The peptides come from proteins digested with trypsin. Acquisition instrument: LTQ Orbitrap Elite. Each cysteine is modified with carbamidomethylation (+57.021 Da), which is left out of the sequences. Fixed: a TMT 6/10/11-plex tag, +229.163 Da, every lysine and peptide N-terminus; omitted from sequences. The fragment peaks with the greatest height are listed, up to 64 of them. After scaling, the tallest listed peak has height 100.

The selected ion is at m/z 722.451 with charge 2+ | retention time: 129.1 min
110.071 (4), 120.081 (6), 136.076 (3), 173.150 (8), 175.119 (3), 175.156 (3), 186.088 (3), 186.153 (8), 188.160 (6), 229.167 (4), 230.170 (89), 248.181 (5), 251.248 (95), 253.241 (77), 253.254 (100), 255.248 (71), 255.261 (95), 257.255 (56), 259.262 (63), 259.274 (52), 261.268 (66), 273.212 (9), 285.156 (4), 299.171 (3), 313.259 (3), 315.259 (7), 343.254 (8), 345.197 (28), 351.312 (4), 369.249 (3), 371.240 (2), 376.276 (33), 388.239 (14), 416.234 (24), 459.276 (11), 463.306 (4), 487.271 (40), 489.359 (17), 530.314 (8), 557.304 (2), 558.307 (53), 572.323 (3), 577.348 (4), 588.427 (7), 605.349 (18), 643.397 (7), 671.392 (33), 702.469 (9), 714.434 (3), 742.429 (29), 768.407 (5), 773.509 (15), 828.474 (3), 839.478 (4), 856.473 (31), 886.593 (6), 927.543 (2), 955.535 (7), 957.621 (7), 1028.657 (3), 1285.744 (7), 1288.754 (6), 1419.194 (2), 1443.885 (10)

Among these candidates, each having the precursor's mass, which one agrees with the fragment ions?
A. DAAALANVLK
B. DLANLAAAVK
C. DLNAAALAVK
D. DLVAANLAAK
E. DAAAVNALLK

Answer: A

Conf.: high, 99%
Peak identities: 230.170 cleaved tag, 285.156 internal ANV, 299.171 internal LAN, 345.197 b1, 376.276 y1, 388.239 a2, 416.234 b2, 459.276 a3, 487.271 b3, 489.359 y2, 530.314 a4, 558.307 b4, 588.427 y3, 643.397 a5, 671.392 b5, 702.469 y4, 714.434 a6, 742.429 b6, 773.509 y5, 828.474 a7, 856.473 b7, 886.593 y6, 927.543 a8, 955.535 b8, 957.621 y7, 1028.657 y8, 1443.885 prec